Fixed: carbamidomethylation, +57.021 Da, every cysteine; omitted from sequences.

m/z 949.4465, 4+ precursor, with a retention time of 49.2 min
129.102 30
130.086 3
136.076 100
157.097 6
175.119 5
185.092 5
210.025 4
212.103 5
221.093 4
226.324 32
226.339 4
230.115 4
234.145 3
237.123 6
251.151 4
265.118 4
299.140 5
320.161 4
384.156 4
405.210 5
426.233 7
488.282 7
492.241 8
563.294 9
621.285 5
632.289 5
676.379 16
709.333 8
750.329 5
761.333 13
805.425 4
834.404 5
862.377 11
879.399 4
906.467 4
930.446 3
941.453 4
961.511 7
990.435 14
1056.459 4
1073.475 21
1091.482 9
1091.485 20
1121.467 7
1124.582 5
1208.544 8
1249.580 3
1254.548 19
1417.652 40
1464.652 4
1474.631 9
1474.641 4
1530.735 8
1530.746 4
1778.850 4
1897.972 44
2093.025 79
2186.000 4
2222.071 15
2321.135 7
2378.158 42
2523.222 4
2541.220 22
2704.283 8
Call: KTTDADETQTYYGVEPSLQHLPAKENQEESGNSK
ID confidence: almost certain, 99%
Modifications: none; Formula: C160H248N44O63; Theoretical neutral mass: 3793.7555 Da; Error: +0.4 ppm; Cleavages seen: 18 of 33; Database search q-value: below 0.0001; Source protein: Ermin (Ermn, Q5RJL0); Residues: 31-64; Neutral mass: 3793.757 Da
Fragment ions: 129.102 -> y1-H2O, 130.086 -> y1-NH3, 136.076 -> imm. Y, 157.097 -> b3-H2O^2, 185.092 -> int. PS, 212.103 -> int. TQ-H2O, 221.093 -> int. YG, 230.115 -> int. TQ, 234.145 -> y2, 237.123 -> int. TY-CO, 251.151 -> int. HL, 265.118 -> int. TY, 320.161 -> int. YGV, 384.156 -> int. YYG, 405.210 -> y4, 426.233 -> int. PSLQ, 492.241 -> y5, 563.294 -> int. PSLQH, 621.285 -> y6, 632.289 -> b6, 676.379 -> int. PSLQHL, 709.333 -> y13^2, 750.329 -> y7, 761.333 -> b7, 834.404 -> y15^2, 862.377 -> b8, 990.435 -> b9, 1073.475 -> b10-H2O, 1091.485 -> b10, 1121.467 -> y10, 1254.548 -> b11, 1417.652 -> y13, 1474.631 -> b13, 1530.735 -> y14, 2093.025 -> y19, 2222.071 -> y20, 2321.135 -> y21, 2523.222 -> y23-H2O, 2541.220 -> y23, 2704.283 -> y24

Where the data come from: The sample derives from Rattus norvegicus. Sample conditions: strain: Brown Norway; material: visual cortex; treatment: orchiectomy. Digested with trypsin. The measurements were made on Orbitrap Exploris 480.